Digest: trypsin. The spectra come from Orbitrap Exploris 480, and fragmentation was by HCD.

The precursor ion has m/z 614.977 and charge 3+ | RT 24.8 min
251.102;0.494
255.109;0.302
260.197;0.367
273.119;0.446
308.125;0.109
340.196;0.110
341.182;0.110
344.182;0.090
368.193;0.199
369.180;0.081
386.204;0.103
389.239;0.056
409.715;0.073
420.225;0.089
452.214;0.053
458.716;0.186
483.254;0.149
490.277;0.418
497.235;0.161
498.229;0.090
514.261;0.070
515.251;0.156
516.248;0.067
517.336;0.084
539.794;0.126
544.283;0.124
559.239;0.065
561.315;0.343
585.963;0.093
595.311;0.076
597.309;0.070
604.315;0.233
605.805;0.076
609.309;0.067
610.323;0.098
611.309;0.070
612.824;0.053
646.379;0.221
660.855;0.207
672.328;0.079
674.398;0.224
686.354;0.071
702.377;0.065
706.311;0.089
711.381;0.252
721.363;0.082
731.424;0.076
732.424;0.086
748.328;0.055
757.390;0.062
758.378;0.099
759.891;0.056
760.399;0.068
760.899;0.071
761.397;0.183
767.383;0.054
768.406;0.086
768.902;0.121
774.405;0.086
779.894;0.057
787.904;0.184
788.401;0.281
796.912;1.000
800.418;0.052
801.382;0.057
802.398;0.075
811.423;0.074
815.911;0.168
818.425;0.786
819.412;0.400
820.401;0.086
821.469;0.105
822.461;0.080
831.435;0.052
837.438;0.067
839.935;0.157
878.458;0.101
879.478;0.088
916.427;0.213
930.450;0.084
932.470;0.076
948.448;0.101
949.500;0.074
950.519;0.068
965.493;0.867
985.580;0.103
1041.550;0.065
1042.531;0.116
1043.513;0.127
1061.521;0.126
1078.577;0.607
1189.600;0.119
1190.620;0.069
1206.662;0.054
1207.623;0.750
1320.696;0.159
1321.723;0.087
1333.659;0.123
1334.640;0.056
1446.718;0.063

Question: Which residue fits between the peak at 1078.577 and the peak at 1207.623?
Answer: Delta = 129.046; match: glutamate (E) (residue mass 129.043).

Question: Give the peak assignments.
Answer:
mz,ion
260.197,y2
389.239,y3
517.336,y4
646.379,y5
761.397,y6
818.425,y7
409.715,y7(2+)
965.493,y8
483.254,y8(2+)
1078.577,y9
539.794,y9(2+)
1207.623,y10
604.315,y10(2+)
1320.696,y11
660.855,y11(2+)
711.381,y12(2+)
768.406,y13(2+)
796.912,y14(2+)
585.963,y15(3+)
251.102,b2
308.125,b3
800.418,y7-H2O
1189.600,y10-H2O
595.311,y10-H2O(2+)
702.377,y12-H2O(2+)
759.891,y13-NH3(2+)
787.904,y14-H2O(2+)
788.401,y14-NH3(2+)
255.109,internal GNT-H2O
273.119,internal GNT
344.182,internal TIE
386.204,internal GNTI
760.399,y13-NH3(2+)+i
760.899,y13-NH3(2+)+2i
768.902,y13(2+)+i

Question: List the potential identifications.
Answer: SYGNTIELFGDEKEIK
How sure: 0.99